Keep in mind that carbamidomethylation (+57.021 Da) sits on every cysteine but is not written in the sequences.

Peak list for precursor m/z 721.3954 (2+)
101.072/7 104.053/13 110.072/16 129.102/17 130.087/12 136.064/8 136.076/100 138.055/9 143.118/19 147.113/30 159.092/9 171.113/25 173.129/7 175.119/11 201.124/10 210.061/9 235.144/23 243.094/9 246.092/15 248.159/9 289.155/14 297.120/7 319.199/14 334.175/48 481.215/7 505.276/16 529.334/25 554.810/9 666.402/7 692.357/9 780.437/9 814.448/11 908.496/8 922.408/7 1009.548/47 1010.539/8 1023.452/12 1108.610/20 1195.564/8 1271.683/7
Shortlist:
1. VAYVTQNHPIATK, probability 99%
Mods: none
Elemental formula: C65H104N18O19
Monoisotopic mass: 1440.7725 Da
Bond coverage: 10 of 12
From protein: Sulfhydryl oxidase (CELE_F47B7.2, H2KZY5)
Order taken from the database: V1-A2, P9-I10
What each peak is:
ion	m/z
y1	147.113
y2	248.159
y3	319.199
y5	529.334
y6	666.402
y7	780.437
y8	908.496
y9	1009.548
y9^2	505.276
y10	1108.610
y10^2	554.810
y11	1271.683
b2	171.113
b3	334.175
y1-H2O	129.102
y1-NH3	130.087
a2	143.118
int(VT-CO)	173.129
int(VT)	201.124
int(TQNH)	481.215
immonium Q	101.072
immonium H	110.072
immonium Y	136.076

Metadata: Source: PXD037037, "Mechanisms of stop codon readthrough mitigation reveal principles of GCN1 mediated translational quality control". The study's record names Caenorhabditis elegans and Homo sapiens. The sample was digested using trypsin. Measured on Q Exactive HF (HCD).